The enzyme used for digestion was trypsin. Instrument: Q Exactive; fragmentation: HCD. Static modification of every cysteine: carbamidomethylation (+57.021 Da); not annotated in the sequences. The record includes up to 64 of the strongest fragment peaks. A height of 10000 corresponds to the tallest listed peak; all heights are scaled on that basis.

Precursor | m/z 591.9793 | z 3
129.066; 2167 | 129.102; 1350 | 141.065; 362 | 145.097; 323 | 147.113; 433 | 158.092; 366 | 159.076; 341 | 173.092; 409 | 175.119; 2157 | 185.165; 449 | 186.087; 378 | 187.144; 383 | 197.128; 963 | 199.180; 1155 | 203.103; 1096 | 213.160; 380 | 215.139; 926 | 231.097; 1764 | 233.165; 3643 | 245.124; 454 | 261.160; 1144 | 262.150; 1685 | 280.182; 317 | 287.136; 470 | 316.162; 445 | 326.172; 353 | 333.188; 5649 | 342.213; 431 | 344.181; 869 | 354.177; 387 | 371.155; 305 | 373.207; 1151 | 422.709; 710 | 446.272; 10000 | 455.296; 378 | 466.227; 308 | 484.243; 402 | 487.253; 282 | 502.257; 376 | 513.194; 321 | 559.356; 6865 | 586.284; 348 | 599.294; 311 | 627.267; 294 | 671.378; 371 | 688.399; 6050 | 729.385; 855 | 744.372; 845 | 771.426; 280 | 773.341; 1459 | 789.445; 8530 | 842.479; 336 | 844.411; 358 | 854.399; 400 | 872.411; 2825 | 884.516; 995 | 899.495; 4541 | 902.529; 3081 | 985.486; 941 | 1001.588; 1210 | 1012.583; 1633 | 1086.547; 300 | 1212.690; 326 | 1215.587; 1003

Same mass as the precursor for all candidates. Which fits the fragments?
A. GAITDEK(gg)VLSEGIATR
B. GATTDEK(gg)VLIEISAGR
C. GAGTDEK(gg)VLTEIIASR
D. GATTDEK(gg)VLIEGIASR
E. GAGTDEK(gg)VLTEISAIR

C, which is GAGTDEK(gg)VLTEIIASR. For the b and y ions, the match counts are 2 for A, 3 for B, 18 for C, 6 for D and 16 for E.

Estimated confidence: 0.90
Fragment annotation:
mz,ion
129.07,b2
141.07,int. GT-H2O
158.09,a3
159.08,int. GT
175.12,y1
185.17,int. VL-CO
186.09,b3
187.14,int. LT-CO
197.13,int. LT-H2O
203.10,int. TE-CO
213.16,int. VL
215.14,int. LT
231.10,int. TE
245.12,y2-NH3
262.15,y2
280.18,y5²⁺
287.14,b4
316.16,y3-NH3
326.17,int. LTE-H2O
333.19,y3
342.21,int. K(gg)V
344.18,int. LTE
446.27,y4
455.30,int. K(gg)VL
484.24,b9-H2O²⁺
513.19,b6-H2O
559.36,y5
586.28,int. DEK(gg)V
599.29,b11-H2O²⁺
671.38,y6-NH3
688.40,y6
773.34,b7
789.45,y7
844.41,a8
854.40,b8-H2O
872.41,b8
884.52,y8-H2O
902.53,y8
985.49,b9
1001.59,y9
1086.55,b10
1215.59,b11